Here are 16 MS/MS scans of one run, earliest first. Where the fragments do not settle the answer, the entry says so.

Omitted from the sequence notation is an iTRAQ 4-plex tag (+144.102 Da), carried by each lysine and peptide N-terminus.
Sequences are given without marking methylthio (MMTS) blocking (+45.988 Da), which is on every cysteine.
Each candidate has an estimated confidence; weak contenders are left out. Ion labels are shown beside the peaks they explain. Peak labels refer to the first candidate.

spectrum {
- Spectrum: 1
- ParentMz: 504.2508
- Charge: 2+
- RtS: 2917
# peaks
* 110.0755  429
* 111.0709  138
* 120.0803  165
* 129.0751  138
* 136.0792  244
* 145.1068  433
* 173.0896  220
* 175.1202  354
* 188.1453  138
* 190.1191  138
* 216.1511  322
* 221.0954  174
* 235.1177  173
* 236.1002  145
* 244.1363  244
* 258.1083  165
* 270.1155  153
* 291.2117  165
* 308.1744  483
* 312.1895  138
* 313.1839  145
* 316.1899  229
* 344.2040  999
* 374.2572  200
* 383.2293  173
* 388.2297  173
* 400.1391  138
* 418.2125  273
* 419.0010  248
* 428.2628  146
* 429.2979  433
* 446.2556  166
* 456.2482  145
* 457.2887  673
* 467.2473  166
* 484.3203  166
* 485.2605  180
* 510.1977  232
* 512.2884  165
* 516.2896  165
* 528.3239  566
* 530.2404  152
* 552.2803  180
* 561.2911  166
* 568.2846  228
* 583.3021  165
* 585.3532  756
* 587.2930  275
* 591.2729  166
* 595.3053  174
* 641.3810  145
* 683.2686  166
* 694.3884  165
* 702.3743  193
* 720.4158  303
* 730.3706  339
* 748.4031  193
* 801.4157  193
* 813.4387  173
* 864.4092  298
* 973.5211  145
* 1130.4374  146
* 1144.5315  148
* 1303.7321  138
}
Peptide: unidentified

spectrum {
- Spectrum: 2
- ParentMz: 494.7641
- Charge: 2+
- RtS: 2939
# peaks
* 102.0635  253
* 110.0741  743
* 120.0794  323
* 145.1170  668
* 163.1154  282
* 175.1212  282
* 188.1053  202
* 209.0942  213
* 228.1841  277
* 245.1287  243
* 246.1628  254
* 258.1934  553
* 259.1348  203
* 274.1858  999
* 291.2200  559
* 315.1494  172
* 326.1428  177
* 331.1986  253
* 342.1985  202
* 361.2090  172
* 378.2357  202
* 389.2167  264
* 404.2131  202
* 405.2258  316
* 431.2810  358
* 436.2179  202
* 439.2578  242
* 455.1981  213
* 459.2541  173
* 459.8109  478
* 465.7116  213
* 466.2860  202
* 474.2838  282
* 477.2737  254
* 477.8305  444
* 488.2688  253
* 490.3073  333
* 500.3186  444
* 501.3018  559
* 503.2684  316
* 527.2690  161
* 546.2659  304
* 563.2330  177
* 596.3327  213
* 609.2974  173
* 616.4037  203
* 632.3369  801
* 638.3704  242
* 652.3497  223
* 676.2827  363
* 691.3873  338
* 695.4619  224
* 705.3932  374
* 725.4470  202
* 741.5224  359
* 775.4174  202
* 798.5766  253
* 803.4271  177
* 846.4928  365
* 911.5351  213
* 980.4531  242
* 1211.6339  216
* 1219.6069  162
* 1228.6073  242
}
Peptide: none found

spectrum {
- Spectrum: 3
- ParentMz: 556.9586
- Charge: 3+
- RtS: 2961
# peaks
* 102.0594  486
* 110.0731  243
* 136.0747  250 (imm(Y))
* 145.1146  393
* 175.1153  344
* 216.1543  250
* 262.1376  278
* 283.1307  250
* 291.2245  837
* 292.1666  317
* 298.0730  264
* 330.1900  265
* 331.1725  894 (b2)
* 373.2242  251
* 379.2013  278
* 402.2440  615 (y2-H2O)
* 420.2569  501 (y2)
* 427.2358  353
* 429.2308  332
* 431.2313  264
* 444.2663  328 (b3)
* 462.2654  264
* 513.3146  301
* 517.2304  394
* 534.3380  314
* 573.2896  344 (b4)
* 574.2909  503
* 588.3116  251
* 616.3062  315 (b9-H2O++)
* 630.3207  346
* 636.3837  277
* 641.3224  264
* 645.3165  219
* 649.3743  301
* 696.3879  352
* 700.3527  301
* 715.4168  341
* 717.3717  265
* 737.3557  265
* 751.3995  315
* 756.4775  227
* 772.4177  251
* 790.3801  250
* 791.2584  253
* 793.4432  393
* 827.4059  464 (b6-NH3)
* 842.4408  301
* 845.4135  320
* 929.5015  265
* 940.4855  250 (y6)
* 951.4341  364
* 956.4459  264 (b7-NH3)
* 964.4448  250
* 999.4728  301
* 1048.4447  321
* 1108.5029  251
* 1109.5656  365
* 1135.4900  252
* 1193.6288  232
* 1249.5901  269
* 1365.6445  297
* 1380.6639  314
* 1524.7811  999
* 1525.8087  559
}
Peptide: GEIERDEYLEK
ID confidence: weak, 45%
Other candidates: anything else (weak, 55%)

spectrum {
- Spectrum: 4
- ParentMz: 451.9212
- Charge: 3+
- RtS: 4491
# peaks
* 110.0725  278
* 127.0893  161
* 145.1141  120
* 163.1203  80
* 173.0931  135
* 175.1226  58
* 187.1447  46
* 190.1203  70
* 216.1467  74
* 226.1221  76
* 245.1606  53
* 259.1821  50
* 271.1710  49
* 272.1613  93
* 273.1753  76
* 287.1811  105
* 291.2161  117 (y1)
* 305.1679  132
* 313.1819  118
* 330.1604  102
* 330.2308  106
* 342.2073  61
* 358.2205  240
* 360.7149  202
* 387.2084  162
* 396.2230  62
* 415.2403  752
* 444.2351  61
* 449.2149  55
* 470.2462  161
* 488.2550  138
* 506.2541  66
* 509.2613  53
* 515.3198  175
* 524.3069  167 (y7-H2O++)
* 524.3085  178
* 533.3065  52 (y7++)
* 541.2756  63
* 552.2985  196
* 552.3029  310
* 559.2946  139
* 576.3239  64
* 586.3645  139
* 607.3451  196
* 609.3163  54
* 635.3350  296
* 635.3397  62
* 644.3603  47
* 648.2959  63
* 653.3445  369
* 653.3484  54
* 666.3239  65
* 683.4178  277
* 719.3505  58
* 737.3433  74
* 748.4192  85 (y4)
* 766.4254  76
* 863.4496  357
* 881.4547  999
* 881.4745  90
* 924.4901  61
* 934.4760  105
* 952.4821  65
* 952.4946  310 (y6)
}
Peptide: GSIGFRWDK
ID confidence: very weak, 35%
Other candidates: anything else (moderate, 65%)

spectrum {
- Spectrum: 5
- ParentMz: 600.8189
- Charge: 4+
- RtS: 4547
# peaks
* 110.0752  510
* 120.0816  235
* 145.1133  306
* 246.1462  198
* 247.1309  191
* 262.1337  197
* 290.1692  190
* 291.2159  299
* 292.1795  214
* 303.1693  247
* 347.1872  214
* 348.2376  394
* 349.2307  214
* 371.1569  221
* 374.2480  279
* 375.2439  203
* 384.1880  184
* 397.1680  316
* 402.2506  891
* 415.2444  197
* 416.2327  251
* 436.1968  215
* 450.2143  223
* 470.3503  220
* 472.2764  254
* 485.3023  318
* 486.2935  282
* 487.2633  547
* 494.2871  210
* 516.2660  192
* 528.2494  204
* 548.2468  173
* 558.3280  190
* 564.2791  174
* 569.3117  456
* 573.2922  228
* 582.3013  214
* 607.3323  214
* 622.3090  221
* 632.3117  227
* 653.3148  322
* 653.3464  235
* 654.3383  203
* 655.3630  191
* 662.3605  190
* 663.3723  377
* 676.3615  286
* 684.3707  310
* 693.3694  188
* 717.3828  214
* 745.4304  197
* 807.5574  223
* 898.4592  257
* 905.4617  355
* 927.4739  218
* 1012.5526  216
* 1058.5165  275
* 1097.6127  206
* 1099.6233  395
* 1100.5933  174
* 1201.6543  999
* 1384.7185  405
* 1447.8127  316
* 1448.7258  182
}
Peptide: no confident match

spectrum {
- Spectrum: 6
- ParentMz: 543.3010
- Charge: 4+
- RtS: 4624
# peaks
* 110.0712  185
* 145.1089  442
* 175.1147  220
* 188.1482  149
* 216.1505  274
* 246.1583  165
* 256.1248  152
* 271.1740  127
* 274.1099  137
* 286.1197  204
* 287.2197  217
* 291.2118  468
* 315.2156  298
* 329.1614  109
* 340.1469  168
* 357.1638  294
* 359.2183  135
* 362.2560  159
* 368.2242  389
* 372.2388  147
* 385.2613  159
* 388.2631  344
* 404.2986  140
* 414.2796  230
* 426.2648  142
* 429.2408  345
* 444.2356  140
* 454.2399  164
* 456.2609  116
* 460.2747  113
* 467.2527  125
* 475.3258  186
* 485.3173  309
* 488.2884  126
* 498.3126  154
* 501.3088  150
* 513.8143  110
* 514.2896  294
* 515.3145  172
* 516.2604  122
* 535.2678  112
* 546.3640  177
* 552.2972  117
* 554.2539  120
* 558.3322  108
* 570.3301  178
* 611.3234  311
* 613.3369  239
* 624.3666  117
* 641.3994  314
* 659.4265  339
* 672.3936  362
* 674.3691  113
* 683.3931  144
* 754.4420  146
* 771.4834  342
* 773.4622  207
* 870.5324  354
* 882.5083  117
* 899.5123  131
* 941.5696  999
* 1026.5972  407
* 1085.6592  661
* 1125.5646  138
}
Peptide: not identified

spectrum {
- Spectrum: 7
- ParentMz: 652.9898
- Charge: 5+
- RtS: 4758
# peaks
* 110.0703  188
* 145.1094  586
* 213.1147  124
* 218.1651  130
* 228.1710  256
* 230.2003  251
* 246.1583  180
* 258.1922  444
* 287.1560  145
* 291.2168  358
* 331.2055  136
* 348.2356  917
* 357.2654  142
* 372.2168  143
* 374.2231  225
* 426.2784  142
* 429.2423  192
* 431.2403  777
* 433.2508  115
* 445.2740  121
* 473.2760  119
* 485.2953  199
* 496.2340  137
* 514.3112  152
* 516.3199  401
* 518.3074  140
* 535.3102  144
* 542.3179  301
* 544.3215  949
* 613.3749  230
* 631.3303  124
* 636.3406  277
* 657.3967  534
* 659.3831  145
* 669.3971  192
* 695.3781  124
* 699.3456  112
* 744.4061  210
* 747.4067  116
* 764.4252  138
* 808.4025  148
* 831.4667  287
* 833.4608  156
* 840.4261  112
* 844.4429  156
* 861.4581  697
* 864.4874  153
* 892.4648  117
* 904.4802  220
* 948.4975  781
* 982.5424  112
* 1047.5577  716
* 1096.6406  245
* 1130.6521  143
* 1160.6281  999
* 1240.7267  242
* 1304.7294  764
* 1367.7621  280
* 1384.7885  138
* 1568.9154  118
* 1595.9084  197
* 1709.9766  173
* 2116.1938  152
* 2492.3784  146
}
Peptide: unknown

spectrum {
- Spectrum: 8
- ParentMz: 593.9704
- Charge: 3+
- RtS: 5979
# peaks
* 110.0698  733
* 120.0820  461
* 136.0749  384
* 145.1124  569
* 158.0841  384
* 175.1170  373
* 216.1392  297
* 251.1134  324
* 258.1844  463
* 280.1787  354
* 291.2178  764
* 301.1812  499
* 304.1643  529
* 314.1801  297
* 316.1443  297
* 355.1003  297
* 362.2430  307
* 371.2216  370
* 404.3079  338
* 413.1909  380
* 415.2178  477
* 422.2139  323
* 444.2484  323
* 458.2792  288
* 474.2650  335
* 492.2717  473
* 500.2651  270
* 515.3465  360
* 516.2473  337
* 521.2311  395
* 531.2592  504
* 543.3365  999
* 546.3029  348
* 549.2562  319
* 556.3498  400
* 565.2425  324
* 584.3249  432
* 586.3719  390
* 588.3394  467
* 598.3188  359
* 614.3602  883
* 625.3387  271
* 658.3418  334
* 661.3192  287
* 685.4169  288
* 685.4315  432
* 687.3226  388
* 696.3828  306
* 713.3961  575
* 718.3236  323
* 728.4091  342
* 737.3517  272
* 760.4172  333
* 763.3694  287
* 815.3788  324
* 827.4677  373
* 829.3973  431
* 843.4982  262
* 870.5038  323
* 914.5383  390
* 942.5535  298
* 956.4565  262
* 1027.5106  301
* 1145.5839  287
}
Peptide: none found

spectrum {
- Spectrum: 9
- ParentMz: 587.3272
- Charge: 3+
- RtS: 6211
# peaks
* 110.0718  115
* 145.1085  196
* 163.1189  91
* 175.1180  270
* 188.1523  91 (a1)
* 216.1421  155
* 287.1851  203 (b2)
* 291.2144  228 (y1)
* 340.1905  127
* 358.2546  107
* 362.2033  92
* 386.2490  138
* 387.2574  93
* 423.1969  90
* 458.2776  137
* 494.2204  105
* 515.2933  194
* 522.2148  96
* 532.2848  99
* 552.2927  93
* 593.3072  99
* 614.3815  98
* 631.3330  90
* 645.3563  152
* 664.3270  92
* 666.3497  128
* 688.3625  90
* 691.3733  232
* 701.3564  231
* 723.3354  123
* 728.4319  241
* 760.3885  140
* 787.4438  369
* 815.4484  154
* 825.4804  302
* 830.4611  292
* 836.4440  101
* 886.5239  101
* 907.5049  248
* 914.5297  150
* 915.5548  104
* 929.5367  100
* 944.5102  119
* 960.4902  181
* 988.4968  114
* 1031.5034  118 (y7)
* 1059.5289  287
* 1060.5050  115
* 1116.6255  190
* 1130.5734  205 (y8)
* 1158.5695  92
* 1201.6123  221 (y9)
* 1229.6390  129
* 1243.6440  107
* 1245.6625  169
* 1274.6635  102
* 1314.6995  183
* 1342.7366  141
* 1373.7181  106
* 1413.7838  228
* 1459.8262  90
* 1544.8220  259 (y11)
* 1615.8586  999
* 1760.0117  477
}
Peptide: AAKAVYDDVM(+15.99)TK
ID confidence: very weak, 35%
Other candidates: anything else (moderate, 65%)

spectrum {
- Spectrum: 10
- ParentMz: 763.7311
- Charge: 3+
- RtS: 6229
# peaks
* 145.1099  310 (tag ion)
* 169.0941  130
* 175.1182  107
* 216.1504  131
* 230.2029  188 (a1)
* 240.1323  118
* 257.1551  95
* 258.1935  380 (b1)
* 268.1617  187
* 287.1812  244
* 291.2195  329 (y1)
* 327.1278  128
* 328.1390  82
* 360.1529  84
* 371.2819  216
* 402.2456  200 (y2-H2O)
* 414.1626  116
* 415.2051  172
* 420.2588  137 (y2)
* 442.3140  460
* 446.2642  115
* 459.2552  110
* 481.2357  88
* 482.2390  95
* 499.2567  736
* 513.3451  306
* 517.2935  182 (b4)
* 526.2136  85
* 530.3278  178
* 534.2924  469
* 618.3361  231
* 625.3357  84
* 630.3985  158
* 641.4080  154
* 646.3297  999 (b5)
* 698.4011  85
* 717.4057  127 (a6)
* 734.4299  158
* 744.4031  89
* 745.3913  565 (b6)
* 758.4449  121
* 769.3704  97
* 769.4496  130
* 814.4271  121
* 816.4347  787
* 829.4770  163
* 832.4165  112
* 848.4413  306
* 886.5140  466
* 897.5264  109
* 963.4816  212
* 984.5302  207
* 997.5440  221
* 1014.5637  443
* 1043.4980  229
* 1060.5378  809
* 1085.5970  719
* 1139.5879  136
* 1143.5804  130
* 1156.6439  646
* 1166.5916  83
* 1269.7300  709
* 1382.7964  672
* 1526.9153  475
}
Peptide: IAMGEVPTGM(+15.99)DTHKPEK
ID confidence: moderate, 65%
Other candidates: anything else (very weak, 35%)

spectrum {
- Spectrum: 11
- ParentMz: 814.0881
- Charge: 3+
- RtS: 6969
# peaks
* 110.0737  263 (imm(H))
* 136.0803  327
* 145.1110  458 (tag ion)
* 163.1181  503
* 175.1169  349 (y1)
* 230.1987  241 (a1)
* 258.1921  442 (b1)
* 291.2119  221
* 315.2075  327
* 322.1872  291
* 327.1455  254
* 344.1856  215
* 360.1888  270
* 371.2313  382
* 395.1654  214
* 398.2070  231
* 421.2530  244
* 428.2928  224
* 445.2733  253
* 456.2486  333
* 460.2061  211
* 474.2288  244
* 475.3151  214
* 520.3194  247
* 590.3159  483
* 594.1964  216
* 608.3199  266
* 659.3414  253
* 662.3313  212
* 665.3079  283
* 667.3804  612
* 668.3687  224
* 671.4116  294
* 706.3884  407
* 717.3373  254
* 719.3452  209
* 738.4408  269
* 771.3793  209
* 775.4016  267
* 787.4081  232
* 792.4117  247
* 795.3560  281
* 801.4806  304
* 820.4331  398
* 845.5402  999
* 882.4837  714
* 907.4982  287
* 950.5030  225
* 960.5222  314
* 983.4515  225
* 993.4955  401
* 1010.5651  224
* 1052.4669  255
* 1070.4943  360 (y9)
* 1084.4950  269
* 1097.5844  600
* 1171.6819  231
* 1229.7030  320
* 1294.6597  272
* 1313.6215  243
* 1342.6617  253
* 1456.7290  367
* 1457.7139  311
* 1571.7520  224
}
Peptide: LEAGILAQVPYAFVNGDPEHR
ID confidence: very weak, 25%
Other candidates: TAAGGQASM(+15.99)GLATQPLFREAFR (very weak, 10%); anything else (moderate, 65%)
Another sequence also explains some of the peaks.

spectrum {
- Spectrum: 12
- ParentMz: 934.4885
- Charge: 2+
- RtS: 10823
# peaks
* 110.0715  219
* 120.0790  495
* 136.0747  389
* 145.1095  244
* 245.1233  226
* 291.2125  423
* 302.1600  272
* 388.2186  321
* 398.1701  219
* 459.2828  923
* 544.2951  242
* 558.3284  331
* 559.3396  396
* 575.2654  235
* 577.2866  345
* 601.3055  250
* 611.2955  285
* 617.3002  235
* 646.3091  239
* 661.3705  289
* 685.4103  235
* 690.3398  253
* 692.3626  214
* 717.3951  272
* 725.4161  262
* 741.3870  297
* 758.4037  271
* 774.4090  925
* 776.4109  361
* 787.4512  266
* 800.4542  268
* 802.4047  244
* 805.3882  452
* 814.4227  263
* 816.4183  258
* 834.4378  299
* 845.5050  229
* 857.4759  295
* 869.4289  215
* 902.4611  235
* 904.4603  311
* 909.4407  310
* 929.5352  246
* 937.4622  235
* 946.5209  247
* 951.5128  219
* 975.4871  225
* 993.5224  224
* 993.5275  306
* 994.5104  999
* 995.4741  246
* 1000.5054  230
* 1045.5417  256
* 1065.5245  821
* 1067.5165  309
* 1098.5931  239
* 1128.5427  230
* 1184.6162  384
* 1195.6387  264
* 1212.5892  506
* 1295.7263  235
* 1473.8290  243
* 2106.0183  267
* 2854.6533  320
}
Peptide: unassigned

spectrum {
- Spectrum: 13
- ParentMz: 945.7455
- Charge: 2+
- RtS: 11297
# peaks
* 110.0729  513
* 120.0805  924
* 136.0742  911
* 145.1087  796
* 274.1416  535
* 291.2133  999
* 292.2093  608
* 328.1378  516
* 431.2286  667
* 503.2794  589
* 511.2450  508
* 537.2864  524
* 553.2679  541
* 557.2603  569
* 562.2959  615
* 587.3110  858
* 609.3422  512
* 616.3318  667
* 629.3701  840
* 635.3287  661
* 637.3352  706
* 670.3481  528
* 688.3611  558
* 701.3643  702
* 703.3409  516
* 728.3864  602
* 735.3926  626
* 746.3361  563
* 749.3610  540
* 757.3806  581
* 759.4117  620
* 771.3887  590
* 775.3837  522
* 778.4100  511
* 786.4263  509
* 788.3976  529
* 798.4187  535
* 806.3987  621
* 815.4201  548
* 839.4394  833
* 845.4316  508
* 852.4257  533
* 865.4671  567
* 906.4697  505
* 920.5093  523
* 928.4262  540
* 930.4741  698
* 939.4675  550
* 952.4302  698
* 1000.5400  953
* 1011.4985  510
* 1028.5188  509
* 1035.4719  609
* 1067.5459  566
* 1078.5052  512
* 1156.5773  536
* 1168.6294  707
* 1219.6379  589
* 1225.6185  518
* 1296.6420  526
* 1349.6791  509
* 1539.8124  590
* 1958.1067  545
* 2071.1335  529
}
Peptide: unknown

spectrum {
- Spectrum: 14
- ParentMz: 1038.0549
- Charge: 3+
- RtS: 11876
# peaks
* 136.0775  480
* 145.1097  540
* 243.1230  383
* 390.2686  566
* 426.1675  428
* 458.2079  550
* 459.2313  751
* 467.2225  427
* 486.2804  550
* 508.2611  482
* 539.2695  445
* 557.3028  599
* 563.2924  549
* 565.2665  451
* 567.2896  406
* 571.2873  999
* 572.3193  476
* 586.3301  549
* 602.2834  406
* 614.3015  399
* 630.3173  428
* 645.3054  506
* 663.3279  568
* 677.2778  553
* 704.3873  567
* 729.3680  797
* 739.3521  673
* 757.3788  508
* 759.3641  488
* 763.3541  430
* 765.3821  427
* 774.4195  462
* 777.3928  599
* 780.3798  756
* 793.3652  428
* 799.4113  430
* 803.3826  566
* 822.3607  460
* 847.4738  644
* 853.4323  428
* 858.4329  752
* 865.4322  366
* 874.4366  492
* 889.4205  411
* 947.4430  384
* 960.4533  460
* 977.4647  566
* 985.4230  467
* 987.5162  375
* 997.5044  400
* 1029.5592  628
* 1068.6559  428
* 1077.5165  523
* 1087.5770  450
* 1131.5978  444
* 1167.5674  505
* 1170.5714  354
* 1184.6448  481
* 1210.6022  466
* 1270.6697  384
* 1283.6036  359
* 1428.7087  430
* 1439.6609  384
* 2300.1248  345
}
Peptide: no reliable match

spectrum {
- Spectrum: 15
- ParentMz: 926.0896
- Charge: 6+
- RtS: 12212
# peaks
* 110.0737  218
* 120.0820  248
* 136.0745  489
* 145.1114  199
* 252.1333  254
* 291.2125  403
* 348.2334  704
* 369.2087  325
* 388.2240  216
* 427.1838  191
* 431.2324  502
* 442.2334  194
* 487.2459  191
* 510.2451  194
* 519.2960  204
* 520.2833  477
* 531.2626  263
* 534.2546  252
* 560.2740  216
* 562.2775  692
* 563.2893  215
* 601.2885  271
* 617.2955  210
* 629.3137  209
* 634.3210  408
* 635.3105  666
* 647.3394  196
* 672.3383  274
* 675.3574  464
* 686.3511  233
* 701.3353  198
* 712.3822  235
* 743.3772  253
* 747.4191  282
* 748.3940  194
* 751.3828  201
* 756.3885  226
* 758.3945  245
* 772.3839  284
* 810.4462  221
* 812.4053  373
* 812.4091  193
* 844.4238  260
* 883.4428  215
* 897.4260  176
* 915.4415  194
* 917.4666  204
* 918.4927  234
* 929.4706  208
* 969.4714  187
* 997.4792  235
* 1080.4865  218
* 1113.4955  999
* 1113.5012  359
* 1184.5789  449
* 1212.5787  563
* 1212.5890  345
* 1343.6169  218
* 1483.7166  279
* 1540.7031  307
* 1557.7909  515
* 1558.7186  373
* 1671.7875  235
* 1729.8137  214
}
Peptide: not identified

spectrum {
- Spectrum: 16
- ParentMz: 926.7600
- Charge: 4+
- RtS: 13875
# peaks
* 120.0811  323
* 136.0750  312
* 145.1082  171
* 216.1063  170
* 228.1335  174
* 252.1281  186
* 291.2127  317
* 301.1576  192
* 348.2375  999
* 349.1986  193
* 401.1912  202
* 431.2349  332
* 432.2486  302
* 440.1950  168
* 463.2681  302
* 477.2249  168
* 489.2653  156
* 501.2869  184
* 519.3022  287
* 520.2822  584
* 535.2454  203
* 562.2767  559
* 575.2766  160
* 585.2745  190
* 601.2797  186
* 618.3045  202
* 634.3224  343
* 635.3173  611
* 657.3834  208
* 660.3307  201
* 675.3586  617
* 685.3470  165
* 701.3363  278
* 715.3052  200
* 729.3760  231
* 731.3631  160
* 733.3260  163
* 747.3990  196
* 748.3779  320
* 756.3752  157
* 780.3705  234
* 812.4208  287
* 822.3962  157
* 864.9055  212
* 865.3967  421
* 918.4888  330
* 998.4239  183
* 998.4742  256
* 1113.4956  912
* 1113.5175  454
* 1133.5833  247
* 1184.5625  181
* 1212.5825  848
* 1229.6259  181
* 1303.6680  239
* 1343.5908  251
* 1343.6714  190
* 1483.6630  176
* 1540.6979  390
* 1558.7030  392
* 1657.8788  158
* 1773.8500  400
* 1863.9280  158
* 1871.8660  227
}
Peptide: unassigned

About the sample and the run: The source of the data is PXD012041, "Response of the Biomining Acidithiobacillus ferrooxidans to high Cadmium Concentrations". Sample organism: Acidithiobacillus ferrooxidans ATCC 53993. The study asks how the biomining acidophile Acidithiobacillus ferrooxidans ATCC 53993 copes with high cadmium concentrations. Cells grown without cadmium, cells adapted to 100 mM CdSO4 and cells given a 60 min shock in 75 mM CdSO4 were compared by iTRAQ 4-plex quantitative proteomics. The three labelled samples were pooled into one mix, which was injected three times as technical replicates. Conditions of this sample: strain: ATCC 53993; material: cells; itraq mix: control (114), adapted to 100 mM CdSO4 (115), 60 min shock in 75 mM CdSO4 (116). Digestion protease: trypsin. These spectra were measured on TripleTOF 5600.